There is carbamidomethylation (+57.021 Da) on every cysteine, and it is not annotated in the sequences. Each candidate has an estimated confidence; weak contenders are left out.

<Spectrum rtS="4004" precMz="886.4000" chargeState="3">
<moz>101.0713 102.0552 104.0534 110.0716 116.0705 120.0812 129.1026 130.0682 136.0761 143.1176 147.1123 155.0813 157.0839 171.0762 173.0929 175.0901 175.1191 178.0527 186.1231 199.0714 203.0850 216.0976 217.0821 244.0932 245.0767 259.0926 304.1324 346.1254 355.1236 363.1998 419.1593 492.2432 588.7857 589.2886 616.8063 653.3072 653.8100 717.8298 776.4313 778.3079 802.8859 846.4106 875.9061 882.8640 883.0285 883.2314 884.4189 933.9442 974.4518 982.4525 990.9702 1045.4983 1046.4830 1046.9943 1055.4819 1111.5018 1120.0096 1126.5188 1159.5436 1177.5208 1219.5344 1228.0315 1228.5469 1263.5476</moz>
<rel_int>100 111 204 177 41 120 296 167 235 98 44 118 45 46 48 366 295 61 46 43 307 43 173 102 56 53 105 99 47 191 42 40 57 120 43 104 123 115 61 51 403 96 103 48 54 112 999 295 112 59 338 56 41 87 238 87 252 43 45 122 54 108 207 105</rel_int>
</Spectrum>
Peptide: MATDEENVYGLEENAQSRQESTR [secure]
Monoisotopic mass: 2656.1671 Da; Precursor mass error: +4.2 ppm; Precursor neutral mass: 2656.178 Da
Peak assignments: {"Imm-Q": 101.07, "Imm-E": 102.06, "Imm-M": 104.05, "Imm-Y": 136.08, "int. AT-H2O": 155.08, "int. AT": 173.09, "a2": 175.09, "y1": 175.12, "int. TD-H2O": 199.07, "b2": 203.09, "int. QS": 216.10, "int. TD": 217.08, "int. EN": 244.09, "int. DE": 245.08, "int. EE": 259.09, "b3": 304.13, "int. TDE": 346.13, "y3": 363.20, "b4": 419.16, "y4": 492.24, "y10++": 588.79, "y11++": 653.31, "y11++ M+1": 653.81, "y12++": 717.83, "y14++": 802.89, "y7-NH3": 846.41, "y15-NH3++": 875.91, "y15++": 884.42, "y16++": 933.94, "y8-NH3": 974.45, "y17-NH3++": 982.45, "y17++": 990.97, "y9-NH3": 1045.50, "y18-H2O++": 1046.48, "y18-NH3++": 1046.99, "y18++": 1055.48, "y19-NH3++": 1111.50, "y19++": 1120.01, "y10-NH3": 1159.54, "y20++": 1177.52, "y21-NH3++": 1219.53, "y21++": 1228.03, "y22++": 1263.55}

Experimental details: The sample comes from Homo sapiens. Conditions of this sample: material: peripheral blood mononuclear cells; treatment: inflammatory stimulation; extract: cytoplasmic protein fraction; method: Q Exactive, shotgun LC-MS/MS. The proteins underwent trypsin digestion. The experiment used HCD for fragmentation.